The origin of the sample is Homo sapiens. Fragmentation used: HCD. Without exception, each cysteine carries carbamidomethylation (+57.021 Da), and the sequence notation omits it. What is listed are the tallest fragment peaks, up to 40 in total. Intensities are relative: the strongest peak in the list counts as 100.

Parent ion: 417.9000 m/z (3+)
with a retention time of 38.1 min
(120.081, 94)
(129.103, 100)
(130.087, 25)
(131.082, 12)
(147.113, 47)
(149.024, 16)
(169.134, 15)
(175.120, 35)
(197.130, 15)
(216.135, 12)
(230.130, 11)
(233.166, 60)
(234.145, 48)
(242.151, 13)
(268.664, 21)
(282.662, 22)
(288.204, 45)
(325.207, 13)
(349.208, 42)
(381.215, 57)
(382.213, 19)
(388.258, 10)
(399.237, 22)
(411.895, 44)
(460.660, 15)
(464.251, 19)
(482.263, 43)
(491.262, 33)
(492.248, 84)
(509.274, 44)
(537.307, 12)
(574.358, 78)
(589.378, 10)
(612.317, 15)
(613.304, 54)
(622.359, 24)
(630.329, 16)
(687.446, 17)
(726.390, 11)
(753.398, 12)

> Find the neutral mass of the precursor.
Evaluating 3 × (m/z − 1.00728) gives 1250.678 Da.

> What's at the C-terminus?
K, lysine.

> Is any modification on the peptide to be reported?
Yes. Mods: carbamylation on the N-terminus.

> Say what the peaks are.
y(1) 147.113, y(2) 234.145, y(3) 381.215, y(4) 509.274, y(5) 622.359, y(6) 753.398, b(2) 242.151, b(5) 630.329, y(1)-H2O 129.103, y(1)-NH3 130.087, y(2)-H2O 216.135, y(4)-H2O 491.262, y(4)-NH3 492.248, b(4)-NH3 482.263, b(5)-H2O 612.317, b(5)-NH3 613.304, b(6)-NH3 726.390, prec-H2O 3+ 411.895, immonium F 120.081

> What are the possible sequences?
[+43.0058]-VVKEMIQFSK
Probability: 0.99
Other possibilities: none found

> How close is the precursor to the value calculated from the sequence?
Computed m/z 417.8970, giving +7.1 ppm error.

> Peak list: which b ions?
b2 and b5.

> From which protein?
Histone-lysine N-methyltransferase SMYD1 (SMYD1, Q8NB12), residues 301 to 310.